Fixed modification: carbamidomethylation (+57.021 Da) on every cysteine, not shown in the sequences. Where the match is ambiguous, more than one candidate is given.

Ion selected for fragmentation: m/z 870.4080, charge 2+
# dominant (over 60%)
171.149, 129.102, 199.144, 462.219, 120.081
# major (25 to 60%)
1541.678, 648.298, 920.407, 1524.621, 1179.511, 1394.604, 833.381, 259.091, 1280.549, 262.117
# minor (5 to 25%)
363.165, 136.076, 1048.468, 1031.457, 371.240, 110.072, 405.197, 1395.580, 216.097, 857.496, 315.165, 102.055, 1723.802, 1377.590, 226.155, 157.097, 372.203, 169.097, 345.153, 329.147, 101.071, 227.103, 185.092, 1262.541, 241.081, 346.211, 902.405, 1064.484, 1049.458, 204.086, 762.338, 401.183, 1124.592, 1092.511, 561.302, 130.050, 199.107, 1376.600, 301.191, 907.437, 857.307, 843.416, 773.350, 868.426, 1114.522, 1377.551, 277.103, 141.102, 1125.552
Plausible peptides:
#1 VVFNTMQSGQWGKEE [0.99]
Modifications: none | Species: Mus musculus | Observed mass: 1738.801 Da | Residues the ladder does not order: G9-Q10
What each peak is:
101.07 imm(Q)
102.06 imm(E)
120.08 imm(F)
130.05 y1-H2O
171.15 a2
199.14 b2
216.10 internal-NT
259.09 y2-H2O
262.12 internal-FN
277.10 y2
315.17 internal-GKE
345.15 internal-FNT-H2O
346.21 b3
363.17 internal-FNT
372.20 internal-WGK
405.20 y3
462.22 y4
561.30 b5
648.30 y5
762.34 y13-H2O^2
833.38 y7
902.41 y8-H2O
907.44 b8
920.41 y8
1048.47 y9
1092.51 b10
1179.51 y10
1262.54 y11-H2O
1280.55 y11
1376.60 y12-H2O
1377.59 y12-NH3
1394.60 y12
1524.62 y13-NH3
1541.68 y13

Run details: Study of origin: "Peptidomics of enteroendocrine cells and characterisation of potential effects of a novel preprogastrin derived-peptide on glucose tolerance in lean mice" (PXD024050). The biological source of the sample is Mus musculus. Sample preparation did not include digestion with a protease. The measurements were made on Q Exactive.